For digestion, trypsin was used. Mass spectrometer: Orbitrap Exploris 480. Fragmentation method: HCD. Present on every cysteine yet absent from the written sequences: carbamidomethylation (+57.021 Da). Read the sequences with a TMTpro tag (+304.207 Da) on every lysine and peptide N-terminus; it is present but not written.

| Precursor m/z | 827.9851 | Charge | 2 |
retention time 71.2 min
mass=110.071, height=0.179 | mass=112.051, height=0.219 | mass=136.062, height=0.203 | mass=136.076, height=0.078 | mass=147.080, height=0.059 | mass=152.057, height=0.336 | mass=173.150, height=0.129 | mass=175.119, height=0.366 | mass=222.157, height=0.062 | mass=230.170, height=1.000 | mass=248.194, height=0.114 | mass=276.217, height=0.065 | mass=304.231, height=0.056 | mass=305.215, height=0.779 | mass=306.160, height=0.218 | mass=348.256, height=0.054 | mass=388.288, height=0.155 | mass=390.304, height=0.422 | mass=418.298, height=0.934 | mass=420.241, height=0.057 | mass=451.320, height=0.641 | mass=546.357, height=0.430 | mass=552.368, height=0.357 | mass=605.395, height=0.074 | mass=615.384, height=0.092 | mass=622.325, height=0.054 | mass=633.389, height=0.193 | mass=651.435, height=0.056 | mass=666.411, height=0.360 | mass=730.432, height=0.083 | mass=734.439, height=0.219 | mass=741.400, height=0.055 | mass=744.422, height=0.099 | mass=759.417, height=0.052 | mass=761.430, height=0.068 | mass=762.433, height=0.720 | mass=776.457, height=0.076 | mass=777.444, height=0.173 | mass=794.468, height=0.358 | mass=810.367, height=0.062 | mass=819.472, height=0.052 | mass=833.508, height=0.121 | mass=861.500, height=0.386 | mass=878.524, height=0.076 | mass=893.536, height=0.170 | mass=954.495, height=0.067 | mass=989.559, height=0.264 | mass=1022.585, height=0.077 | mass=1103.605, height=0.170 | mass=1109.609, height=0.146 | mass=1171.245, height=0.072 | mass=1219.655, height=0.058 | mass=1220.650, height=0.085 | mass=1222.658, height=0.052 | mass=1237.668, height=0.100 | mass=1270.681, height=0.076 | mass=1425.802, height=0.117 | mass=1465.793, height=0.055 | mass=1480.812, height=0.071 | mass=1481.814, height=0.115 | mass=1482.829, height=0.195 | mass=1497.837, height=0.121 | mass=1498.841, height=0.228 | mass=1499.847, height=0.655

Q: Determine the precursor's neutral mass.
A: A neutral mass of 1653.956 Da follows from (m/z − 1.00728) × 2.

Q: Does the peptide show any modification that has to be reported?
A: No, none to report.

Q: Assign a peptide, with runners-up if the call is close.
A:
* LQSEVQNTK [very strong]

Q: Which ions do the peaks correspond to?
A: y1 = 451.320, y2 = 552.368, y3 = 666.411, y4 = 794.468, y5 = 893.536, y6 = 1022.585, y7 = 1109.609, y8 = 1237.668, b1 = 418.298, b2 = 546.357, b3 = 633.389, b4 = 762.433, b5 = 861.500, b6 = 989.559, b7 = 1103.605, y4-H2O = 776.457, y4-NH3 = 777.444, y8-H2O = 1219.655, y8-NH3 = 1220.650, b3-H2O = 615.384, b4-H2O = 744.422, a1 = 390.304, a3 = 605.395, a4 = 734.439, a5 = 833.508, precursor-NH3++ = 819.472, whole tag = 305.215